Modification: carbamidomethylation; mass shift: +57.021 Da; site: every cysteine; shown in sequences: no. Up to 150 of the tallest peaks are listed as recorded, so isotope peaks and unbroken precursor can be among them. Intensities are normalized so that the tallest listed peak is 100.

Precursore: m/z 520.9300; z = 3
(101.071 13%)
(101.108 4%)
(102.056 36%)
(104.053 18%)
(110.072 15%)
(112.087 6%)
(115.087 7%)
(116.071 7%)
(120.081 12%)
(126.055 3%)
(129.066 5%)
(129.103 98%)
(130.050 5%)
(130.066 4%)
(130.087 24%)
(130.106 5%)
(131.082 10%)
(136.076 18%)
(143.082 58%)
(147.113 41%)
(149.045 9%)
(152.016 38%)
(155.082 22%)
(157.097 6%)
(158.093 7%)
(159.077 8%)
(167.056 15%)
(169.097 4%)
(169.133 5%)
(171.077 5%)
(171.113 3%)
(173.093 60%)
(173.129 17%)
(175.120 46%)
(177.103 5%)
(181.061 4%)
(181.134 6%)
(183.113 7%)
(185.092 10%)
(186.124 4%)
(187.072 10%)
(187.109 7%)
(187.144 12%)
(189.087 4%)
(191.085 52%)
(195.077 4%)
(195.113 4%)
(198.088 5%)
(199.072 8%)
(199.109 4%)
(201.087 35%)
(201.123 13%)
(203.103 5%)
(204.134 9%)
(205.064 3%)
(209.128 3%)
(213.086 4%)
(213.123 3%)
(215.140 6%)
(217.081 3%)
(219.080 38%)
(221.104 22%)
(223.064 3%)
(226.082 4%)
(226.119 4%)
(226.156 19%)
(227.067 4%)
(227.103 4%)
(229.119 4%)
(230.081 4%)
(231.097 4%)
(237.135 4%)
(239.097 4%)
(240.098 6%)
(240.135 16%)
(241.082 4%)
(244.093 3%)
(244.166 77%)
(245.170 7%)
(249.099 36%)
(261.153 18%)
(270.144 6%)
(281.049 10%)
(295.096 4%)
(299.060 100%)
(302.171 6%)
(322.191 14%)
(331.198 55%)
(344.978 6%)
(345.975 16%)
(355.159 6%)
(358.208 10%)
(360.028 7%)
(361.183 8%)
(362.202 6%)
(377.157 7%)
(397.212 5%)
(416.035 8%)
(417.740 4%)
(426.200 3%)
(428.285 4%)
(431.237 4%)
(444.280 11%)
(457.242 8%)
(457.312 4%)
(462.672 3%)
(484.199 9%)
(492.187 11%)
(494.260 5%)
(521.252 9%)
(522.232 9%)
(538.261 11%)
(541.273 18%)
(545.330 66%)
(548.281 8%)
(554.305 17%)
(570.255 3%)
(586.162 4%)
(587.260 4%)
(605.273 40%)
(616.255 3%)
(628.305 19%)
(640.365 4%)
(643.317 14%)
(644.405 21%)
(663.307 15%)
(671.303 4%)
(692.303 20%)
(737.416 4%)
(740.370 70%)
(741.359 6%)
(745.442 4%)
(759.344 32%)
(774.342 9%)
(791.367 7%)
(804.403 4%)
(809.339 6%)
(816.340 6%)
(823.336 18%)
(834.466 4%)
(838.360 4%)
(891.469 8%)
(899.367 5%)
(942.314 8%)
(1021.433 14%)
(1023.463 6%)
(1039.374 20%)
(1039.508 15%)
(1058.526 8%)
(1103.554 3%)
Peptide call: AEEKENDTVTISPK (99%)
Chemical formula: C65H109N17O27
Monoisotopic mass: 1559.7679 Da
Error: +0.2 ppm
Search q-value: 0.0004
Taxon: Homo sapiens
Residues the ladder does not order: A1-E2, E3-K4, E5-D7
Annotated peaks: 129.10 y1-H2O, 244.17 y2, 545.33 y5, 173.09 a2, 331.20 y3, 147.11 y1, 102.06 immonium E, 201.09 b2, 130.09 y1-NH3, 221.10 b4-NH3++, 644.41 y6, 226.16 y2-H2O, 444.28 y4, 245.17 y2 iso1, 816.34 b7, 302.17 internal-TVT, 157.10 y3-H2O++, 899.37 b8-H2O, 745.44 y7, 101.11 immonium K, 1103.55 y10

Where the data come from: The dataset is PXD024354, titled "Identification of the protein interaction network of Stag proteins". The sample comes from Homo sapiens. Conditions of this sample: strain: HCT116 RAD21-mAID-mClover OsTIR1; material: chromatin-bound protein immunoprecipitate. The proteins underwent trypsin digestion. The mass spectrometer was Q Exactive. Processing: isotope clusters collapsed and converted to charge 1; other peaks left as measured.